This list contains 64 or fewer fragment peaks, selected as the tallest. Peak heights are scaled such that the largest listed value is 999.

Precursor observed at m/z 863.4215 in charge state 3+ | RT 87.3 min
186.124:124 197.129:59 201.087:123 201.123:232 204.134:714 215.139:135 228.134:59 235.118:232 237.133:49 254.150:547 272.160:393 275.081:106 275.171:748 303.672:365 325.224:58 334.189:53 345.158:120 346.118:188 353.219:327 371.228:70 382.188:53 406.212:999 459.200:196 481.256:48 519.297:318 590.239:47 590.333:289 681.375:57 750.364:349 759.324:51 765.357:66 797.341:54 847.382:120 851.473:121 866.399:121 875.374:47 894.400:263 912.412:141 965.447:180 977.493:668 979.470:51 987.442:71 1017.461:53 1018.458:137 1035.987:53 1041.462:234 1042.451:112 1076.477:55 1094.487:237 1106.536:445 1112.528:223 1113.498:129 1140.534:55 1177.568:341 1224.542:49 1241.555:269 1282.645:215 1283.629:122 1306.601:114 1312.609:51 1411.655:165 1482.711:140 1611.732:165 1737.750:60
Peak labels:
204.134	y2 +GK
275.171	y3 +A
406.212	y4 +M
519.297	y5 +I
590.333	y6 +A
750.364	y7 +C(cam)
977.493	y9 +LN
1106.536	y10 +E
1177.568	y11 +A
1306.601	y12 +E
1737.750	y17
987.442	y19 2+ +HV
1035.987	y20 2+ +P
272.160	b3 +GIT
371.228	b4 +V
851.473	b8
1282.645	b13
1482.711	b15 +EA
186.124	y2-H2O
847.382	y8-NH3
254.150	b3-H2O
353.219	b4-H2O
197.129	internal IT-H2O
201.087	internal EA
201.123	internal TV
215.139	internal IT
228.134	internal LN
235.118	internal PH
237.133	internal HV
275.081	internal NC(cam)
334.189	internal PHV
345.158	internal C(cam)AI
346.118	internal NC(cam)A
382.188	internal FPH
459.200	internal LNC(cam)A
481.256	internal VFPH
Putative IDs:
* GITVFPHVGGSTEEAELNC(cam)AIMAGK (high)
Modifications: carbamidomethylation on C19
Calculated monoisotopic mass: 2587.2411 Da
Intensity explained: 71%
Bonds covered: 15 of 24
Source protein: D-3-phosphoglycerate dehydrogenase (IGS65_000500, A0AAX1K2S6)
Organism: Streptococcus mutans

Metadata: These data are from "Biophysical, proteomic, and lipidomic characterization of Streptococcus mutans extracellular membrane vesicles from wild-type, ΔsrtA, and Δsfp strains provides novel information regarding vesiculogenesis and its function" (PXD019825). Species: Streptococcus mutans serotype C. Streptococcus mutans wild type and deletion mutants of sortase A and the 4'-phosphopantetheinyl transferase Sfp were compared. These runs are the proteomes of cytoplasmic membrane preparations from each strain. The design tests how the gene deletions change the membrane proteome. Conditions of this sample: material: cytoplasmic membrane; medium: Terleckyj defined medium; genotype: wild type. Digestion was done with trypsin. The instrument was Q Exactive HF.